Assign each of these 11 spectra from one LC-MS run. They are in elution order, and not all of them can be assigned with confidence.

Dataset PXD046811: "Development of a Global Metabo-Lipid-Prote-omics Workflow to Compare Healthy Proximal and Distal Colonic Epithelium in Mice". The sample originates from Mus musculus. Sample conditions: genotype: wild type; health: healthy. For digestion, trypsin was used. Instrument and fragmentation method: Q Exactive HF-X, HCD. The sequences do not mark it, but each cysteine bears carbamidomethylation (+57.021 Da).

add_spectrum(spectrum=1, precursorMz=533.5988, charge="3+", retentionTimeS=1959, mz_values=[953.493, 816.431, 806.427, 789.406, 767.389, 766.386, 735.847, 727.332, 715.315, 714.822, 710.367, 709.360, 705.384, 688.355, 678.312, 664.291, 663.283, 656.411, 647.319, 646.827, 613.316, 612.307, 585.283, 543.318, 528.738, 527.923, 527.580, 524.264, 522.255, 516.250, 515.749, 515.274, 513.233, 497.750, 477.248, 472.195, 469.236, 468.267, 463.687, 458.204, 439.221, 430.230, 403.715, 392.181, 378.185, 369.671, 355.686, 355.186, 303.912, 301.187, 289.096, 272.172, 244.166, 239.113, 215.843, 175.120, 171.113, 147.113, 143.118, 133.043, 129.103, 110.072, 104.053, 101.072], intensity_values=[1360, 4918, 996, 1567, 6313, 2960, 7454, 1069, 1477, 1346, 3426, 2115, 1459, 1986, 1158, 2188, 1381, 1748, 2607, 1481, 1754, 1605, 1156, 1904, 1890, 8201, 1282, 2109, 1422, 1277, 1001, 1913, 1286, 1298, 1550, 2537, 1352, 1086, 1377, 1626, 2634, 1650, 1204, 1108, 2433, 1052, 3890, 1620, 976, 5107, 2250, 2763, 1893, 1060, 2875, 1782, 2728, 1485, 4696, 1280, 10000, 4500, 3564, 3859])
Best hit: KCQQTHCIIEGPK (confidence 0.99)
Marked peaks: 101.07 [Imm-Q]; 110.07 [Imm-H]; 129.10 [y1-H2O]; 133.04 [Imm-C(cam)]; 147.11 [y1]; 244.17 [y2]; 301.19 [y3]; 392.18 [b6²⁺]; 430.23 [y4]; 463.69 [b7-NH3²⁺]; 472.20 [b7²⁺]; 477.25 [y8²⁺]; 516.25 [int CIIE]; 524.26 [int HCII]; 527.92 [precursor-NH3³⁺]; 528.74 [b8²⁺]; 543.32 [y5]; 585.28 [b9²⁺]; 646.83 [y11-H2O²⁺]; 647.32 [y11-NH3²⁺]; 678.31 [b11²⁺]; 727.33 [y12-NH3²⁺]; 735.85 [y12²⁺]; 816.43 [y7]; 953.49 [y8]

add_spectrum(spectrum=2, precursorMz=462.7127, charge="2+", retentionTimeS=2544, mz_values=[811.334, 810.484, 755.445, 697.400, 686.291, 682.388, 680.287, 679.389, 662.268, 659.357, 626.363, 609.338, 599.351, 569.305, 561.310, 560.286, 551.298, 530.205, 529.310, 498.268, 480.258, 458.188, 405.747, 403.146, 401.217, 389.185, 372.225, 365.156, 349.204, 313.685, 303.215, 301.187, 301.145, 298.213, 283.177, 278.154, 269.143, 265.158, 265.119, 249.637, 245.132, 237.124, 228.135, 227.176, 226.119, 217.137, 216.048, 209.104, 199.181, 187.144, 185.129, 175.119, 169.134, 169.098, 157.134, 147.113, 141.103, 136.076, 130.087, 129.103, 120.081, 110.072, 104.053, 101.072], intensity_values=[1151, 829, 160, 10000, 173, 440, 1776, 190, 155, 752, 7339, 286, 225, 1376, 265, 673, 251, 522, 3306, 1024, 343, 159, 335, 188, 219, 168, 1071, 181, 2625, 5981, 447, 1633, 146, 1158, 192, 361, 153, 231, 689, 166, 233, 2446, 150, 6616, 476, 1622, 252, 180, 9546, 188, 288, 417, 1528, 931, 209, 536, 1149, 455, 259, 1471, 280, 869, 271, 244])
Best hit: IMGTDEMK (confidence 0.90)
Marked peaks: 104.05 [Imm-M]; 129.10 [y1-H2O]; 130.09 [y1-NH3]; 147.11 [y1]; 217.14 [a2]; 245.13 [b2]; 278.15 [y2]; 389.19 [y3-H2O]; 680.29 [y6]; 811.33 [y7]
Further peaks fit a co-eluting peptide: AHSSM[+15.9949]VGVNLPQK, 3+, precursor 461.91. Ions: 209.10 [b2]; 372.23 [y3]; 530.21 [b5]; 599.35 [y5]; 686.29 [b7]; 755.45 [y7]

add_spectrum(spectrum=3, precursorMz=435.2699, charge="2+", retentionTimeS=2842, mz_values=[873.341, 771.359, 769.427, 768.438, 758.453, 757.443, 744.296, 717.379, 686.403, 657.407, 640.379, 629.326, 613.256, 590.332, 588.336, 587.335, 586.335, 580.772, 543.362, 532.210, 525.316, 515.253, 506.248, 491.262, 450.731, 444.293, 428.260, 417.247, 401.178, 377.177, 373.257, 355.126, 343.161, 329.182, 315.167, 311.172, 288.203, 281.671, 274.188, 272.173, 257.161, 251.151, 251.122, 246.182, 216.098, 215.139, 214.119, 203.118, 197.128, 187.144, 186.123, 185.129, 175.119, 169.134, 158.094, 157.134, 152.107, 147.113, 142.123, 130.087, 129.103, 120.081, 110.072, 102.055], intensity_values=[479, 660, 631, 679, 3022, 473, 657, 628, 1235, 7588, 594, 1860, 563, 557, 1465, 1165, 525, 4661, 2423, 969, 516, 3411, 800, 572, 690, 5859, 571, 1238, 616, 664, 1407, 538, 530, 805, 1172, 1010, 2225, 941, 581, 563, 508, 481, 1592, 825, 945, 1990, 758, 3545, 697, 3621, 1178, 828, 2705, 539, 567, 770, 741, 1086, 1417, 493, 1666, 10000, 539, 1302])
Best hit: KNKQPVR (confidence 0.45); else ALSRGLPR (confidence 0.10); else anything else (confidence 0.45)
Different peptides fit this precursor.
Marked peaks under the best match: 158.09 [y1-NH3]; 175.12 [y1]; 257.16 [y2-NH3]; 274.19 [y2]
Further peaks fit a co-eluting peptide: FKASGVEGADVVK, 3+, precursor 436.24. Ions: 147.11 [y1]; 246.18 [y2]; 491.26 [b5]; 588.34 [y6]; 590.33 [b6]; 717.38 [y7]

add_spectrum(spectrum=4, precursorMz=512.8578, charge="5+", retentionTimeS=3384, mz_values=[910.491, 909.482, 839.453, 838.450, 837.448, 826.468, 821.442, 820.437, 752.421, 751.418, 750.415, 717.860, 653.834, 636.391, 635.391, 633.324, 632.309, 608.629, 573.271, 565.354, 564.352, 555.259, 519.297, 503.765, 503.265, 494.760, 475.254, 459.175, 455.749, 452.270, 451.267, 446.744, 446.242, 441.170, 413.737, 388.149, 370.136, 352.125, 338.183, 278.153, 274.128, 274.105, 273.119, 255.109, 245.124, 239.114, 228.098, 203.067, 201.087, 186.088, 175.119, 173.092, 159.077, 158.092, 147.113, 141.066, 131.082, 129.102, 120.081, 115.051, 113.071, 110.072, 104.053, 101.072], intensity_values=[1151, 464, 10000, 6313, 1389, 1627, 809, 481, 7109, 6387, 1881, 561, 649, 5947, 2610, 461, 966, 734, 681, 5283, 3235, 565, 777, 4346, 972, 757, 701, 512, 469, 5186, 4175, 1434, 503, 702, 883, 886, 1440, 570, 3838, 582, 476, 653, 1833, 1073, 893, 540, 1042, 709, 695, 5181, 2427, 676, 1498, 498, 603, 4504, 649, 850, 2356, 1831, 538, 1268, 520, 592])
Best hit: THGVHMVLNHQGRPSGDAFIQMK (confidence 0.90)
Marked peaks: 101.07 [Imm-Q]; 104.05 [Imm-M]; 110.07 [Imm-H]; 120.08 [Imm-F]; 129.10 [y1-H2O]; 147.11 [y1]; 239.11 [b2]; 278.15 [y2]; 519.30 [y4]; 608.63 [b17³⁺]; 632.31 [b18³⁺]; 633.32 [y17³⁺]; 653.83 [y12²⁺]; 717.86 [y13²⁺]

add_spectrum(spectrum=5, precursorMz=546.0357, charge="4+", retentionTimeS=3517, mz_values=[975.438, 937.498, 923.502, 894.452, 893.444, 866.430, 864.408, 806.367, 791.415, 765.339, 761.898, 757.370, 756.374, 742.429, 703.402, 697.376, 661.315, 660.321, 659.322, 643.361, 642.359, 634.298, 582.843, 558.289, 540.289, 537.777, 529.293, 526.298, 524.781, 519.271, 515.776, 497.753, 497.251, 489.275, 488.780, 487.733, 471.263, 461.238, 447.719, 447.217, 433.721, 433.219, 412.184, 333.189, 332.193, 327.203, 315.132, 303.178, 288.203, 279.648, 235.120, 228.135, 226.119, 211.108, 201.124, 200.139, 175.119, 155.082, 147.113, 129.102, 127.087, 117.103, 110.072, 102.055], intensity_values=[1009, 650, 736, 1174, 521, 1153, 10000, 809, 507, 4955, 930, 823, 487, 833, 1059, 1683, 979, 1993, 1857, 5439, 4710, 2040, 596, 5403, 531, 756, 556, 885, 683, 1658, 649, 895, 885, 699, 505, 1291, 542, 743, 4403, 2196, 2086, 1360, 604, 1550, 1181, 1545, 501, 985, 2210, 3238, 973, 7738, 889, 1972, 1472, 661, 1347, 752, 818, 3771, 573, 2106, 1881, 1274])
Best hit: DLKNPDRVLIGGDETPEGQK (confidence 0.90)
Marked peaks: 102.06 [Imm-E]; 129.10 [y1-H2O]; 147.11 [y1]; 201.12 [a2]; 211.11 [b2-H2O]; 279.65 [y5²⁺]; 332.19 [y3]; 461.24 [y4]; 526.30 [b9²⁺]; 558.29 [y5]; 582.84 [b10²⁺]; 697.38 [b13²⁺]; 761.90 [b14²⁺]

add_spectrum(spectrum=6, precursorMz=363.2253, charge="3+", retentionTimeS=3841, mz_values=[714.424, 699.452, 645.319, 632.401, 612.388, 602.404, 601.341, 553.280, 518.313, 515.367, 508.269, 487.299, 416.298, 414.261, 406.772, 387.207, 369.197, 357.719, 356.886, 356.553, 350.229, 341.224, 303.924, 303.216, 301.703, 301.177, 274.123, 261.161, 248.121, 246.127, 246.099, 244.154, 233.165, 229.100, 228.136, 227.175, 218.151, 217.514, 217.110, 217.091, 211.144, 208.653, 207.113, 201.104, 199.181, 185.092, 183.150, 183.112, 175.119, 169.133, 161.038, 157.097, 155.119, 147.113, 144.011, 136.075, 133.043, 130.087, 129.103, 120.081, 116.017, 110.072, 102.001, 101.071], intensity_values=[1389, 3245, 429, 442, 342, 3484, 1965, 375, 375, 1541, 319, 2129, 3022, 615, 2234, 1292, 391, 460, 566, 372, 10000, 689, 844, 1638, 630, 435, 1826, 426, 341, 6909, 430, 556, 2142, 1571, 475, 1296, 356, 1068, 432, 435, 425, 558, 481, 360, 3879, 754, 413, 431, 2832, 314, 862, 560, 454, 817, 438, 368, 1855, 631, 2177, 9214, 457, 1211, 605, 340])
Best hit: FLILNPSKR (confidence 0.99)
Marked peaks: 120.08 [Imm-F]; 175.12 [y1]; 233.17 [a2]; 244.15 [y4²⁺]; 261.16 [b2]; 301.18 [y5²⁺]; 303.22 [y2]; 357.72 [y6²⁺]; 414.26 [y7²⁺]; 487.30 [y4]; 601.34 [y5]; 714.42 [y6]

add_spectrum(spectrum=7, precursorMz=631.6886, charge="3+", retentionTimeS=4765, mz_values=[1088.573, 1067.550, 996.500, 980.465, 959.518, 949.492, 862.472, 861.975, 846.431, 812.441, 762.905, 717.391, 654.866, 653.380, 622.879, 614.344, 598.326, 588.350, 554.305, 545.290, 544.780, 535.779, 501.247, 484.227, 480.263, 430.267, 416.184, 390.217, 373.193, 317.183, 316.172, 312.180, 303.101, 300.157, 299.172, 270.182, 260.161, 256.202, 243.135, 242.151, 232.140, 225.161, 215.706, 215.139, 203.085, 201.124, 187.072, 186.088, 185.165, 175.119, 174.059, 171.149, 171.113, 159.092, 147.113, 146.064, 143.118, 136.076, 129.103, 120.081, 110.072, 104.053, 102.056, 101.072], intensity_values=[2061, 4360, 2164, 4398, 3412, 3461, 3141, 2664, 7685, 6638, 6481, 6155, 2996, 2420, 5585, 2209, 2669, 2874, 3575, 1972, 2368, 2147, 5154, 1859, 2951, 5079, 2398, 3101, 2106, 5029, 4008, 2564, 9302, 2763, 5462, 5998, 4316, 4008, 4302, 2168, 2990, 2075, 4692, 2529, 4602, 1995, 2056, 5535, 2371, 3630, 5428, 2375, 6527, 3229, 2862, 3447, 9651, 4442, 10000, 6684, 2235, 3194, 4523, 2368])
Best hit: GLVVTDIKAEDVVLEHR (confidence 0.99)
Marked peaks: 102.06 [Imm-E]; 110.07 [Imm-H]; 143.12 [a2]; 171.11 [b2]; 175.12 [y1]; 270.18 [b3]; 312.18 [y2]; 554.31 [y4]; 598.33 [y10²⁺]; 653.38 [y5]; 654.87 [y11²⁺]; 762.91 [y13²⁺]; 812.44 [y14²⁺]; 861.98 [y15²⁺]; 862.47 [y15²⁺ iso1]; 1067.55 [y9]

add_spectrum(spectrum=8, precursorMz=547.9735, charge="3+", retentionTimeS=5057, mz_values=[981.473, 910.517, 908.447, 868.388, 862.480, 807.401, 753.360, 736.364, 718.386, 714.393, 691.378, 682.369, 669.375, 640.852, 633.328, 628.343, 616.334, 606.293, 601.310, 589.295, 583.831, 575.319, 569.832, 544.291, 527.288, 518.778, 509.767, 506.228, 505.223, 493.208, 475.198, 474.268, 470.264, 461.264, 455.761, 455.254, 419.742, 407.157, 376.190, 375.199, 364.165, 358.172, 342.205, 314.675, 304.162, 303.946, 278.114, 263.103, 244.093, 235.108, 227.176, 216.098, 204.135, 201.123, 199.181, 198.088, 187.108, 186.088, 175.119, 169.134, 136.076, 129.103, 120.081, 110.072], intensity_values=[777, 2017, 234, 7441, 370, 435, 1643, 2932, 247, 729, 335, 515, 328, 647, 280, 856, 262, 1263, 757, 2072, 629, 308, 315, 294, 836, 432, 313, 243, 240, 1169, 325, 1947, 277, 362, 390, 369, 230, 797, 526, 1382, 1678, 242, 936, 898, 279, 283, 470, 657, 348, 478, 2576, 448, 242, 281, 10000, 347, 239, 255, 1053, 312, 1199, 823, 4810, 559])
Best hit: LLYNEVPVLGPYHK (confidence 0.90)
Marked peaks: 110.07 [Imm-H]; 129.10 [y1-H2O]; 136.08 [Imm-Y]; 199.18 [a2]; 227.18 [b2]; 407.16 [int YNE]; 455.76 [y8²⁺]; 506.23 [int YNEV]; 544.29 [y4]; 601.31 [y5]; 633.33 [b5]; 714.39 [y6]; 910.52 [y8]
Further peaks fit a co-eluting peptide: LRKDDPLTNLNTAFDVAER, 4+, precursor 547.79. Ions: 175.12 [y1]; 304.16 [y2]; 375.20 [y3]; 474.27 [y4]; 589.30 [y5]; 628.34 [b5]; 736.36 [y6]; 807.40 [y7]; 908.45 [y8]

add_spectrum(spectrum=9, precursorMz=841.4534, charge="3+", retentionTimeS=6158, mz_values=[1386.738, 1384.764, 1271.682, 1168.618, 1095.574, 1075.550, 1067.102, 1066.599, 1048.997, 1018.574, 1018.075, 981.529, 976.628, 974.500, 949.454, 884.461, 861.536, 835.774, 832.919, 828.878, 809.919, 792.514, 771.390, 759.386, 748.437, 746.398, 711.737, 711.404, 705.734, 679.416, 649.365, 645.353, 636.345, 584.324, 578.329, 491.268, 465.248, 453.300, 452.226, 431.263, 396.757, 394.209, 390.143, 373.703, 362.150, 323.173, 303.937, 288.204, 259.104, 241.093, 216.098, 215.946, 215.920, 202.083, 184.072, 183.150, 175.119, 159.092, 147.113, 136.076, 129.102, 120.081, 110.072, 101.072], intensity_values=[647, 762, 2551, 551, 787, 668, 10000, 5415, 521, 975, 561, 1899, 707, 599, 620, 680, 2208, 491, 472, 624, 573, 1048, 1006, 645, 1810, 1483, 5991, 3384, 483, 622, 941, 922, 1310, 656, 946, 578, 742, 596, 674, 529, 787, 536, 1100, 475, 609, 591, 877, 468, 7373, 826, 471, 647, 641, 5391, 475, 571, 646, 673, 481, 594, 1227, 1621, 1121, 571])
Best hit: NRIPVVLLACGSFNPITNMHLR (confidence 0.90)
Marked peaks: 110.07 [Imm-H]; 120.08 [Imm-F]; 175.12 [y1]; 288.20 [y2]; 396.76 [b7²⁺]; 453.30 [b8²⁺]; 491.27 [y8²⁺]; 679.42 [b6]; 771.39 [y6]; 792.51 [b7]; 835.77 [precursor-NH3³⁺]; 976.63 [b9]; 981.53 [y8]; 1095.57 [y9]
Further peaks fit a co-eluting peptide: NSGMPPGAAAIAVLPVTLDTPMNRK, 3+, precursor 841.11. Ions: 147.11 [y1]; 202.08 [b2]; 259.10 [b3]; 390.14 [b4]; 645.35 [y5]; 746.40 [y6]; 1075.55 [y9]; 1271.68 [y11]; 1384.76 [y12]

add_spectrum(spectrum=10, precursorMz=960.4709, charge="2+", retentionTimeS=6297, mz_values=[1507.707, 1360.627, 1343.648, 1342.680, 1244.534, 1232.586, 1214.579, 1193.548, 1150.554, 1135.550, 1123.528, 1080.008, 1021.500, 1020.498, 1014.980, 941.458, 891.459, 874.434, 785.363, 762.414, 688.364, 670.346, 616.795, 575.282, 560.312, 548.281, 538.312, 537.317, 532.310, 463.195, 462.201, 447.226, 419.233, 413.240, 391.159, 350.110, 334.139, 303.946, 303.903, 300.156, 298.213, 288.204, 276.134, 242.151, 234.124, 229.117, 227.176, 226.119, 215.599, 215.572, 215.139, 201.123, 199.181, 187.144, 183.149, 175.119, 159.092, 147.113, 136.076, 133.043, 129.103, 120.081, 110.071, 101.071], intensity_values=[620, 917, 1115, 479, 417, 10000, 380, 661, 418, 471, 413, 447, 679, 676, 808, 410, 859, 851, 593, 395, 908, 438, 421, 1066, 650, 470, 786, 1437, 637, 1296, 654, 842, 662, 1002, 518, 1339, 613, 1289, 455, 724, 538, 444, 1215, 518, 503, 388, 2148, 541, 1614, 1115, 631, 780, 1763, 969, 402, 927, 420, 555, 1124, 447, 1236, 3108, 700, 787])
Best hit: ILADFQPDEEMTEILR (confidence 0.90)
Marked peaks: 101.07 [Imm-Q]; 120.08 [Imm-F]; 175.12 [y1]; 199.18 [a2]; 226.12 [int QP]; 227.18 [b2]; 276.13 [int FQ]; 288.20 [y2]; 298.21 [b3]; 300.16 [int LAD]; 334.14 [int ADF]; 391.16 [int DFQ]; 413.24 [b4]; 447.23 [int LADF]; 462.20 [int ADFQ]; 532.31 [a5]; 560.31 [b5]; 616.80 [y10²⁺]; 670.35 [b6-H2O]; 688.36 [b6]; 762.41 [y6]; 874.43 [y7-NH3]; 891.46 [y7]; 1020.50 [y8]; 1021.50 [y8 iso1]; 1214.58 [y10-H2O]; 1232.59 [y10]; 1360.63 [y11]; 1507.71 [y12]

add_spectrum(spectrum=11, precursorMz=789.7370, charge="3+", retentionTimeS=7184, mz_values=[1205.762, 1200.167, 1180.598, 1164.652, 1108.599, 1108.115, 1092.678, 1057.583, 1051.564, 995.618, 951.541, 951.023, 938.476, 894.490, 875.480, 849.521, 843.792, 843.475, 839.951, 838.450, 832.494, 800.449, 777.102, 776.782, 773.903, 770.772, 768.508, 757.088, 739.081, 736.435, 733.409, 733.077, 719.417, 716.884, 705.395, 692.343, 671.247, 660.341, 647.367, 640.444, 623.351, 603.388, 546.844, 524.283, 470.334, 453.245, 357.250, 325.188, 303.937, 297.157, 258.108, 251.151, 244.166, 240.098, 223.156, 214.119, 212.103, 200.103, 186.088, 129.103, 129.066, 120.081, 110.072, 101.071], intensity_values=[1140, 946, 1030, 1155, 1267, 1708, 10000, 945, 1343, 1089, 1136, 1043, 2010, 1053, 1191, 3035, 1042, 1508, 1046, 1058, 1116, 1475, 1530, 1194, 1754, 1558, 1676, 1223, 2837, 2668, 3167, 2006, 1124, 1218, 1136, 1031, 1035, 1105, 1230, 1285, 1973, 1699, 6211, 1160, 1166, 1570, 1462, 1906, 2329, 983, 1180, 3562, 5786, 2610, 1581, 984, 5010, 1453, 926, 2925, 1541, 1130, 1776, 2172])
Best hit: CKLEDDLSLLEIFVEMEKR (confidence 0.60); else anything else (confidence 0.40)
Marked peaks: 120.08 [Imm-F]; 692.34 [y5]; 838.45 [b14²⁺]; 938.48 [y7]; 1051.56 [y8]; 1180.60 [y9]